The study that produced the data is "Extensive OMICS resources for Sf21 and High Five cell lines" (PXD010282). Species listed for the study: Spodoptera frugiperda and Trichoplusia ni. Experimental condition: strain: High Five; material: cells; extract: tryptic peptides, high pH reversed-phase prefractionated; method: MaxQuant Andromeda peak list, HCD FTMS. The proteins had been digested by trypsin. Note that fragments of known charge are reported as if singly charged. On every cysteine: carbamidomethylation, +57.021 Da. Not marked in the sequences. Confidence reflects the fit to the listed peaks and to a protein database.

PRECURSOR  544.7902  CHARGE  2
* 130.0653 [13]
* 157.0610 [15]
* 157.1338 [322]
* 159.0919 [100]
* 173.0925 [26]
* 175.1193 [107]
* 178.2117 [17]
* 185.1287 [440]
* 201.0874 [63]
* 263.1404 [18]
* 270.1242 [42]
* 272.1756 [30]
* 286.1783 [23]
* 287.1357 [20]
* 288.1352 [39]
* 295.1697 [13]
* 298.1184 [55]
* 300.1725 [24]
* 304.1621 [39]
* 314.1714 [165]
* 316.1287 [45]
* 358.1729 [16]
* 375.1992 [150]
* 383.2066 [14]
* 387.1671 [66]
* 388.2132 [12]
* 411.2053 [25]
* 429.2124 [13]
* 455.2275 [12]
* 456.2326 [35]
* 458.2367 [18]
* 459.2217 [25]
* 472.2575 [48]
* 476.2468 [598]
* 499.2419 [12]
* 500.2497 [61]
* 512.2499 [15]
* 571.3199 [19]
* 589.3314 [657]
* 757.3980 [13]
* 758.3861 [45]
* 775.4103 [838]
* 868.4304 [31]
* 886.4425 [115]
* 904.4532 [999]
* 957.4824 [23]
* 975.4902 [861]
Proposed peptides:
1. IAEWLTAER: 0.99
PTMs: none | Molecular formula: C49H77N13O15 | Calculated mass: 1087.5662 Da | Explained intensity: 96% | Bonds covered: 8 of 8 | Source protein: polyribonucleotide nucleotidyltransferase (LOC113504870, A0A7E5WSM3) | Location: 645-653 | Precursor neutral mass: 1087.566 Da
Matched peaks: y1 = 175.1193, y2 = 304.1621, y3 = 375.1992, y4 = 476.2468, y5 = 589.3314, y5^2 = 295.1697, y6 = 775.4103, y6^2 = 388.2132, y7 = 904.4532, y8 = 975.4902, b2 = 185.1287, b3 = 314.1714, b4 = 500.2497, y2-17 = 287.1357, y3-17 = 358.1729, y4-18 = 458.2367, y4-17 = 459.2217, y5-18 = 571.3199, y6-18 = 757.3980, y6-17 = 758.3861, y7-18 = 886.4425, y8-18 = 957.4824, a2 = 157.1338, a3 = 286.1783, a4 = 472.2575, int(TA) = 173.0925, int(AE) = 201.0874, int(WL-28) = 272.1756, int(EW-28) = 288.1352, int(EW-18) = 298.1184, int(WL) = 300.1725, int(EW) = 316.1287, int(AEW) = 387.1671, int(EWL-18) = 411.2053, int(EWL) = 429.2124, immonium W = 159.0919